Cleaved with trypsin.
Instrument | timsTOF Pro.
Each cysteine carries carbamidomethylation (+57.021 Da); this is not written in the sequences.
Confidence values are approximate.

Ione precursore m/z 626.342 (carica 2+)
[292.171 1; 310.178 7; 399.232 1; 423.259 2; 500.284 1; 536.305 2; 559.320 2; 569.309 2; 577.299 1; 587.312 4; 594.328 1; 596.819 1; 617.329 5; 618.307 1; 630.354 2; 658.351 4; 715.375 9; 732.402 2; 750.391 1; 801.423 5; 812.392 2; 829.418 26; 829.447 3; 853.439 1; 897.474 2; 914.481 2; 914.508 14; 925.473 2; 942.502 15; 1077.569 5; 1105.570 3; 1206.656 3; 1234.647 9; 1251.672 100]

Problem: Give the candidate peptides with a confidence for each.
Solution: RLETSAGNLYK (confidence 99%)

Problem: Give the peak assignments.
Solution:
y2 310.178
y3 423.259
y5 594.328
y8 853.439
b3 399.232
b4 500.284
b5 587.312
b6 658.351
b7 715.375
b8 829.418
b9 942.502
b10 1105.570
y5-NH3 577.299
y10-H2O 1077.569
b5-H2O 569.309
b8-NH3 812.392
b9-NH3 925.473
a5 559.320
a6 630.354
a8 801.423
a9 914.508
precursor-H2O++ 617.329
precursor 1251.672

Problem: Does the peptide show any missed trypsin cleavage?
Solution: Cleavage was missed after R1, for a total of 1.

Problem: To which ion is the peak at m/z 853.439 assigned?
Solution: The ion y8 gives the peak at m/z 853.439; it corresponds to the last 8 residues (TSAGNLYK), charge 1+.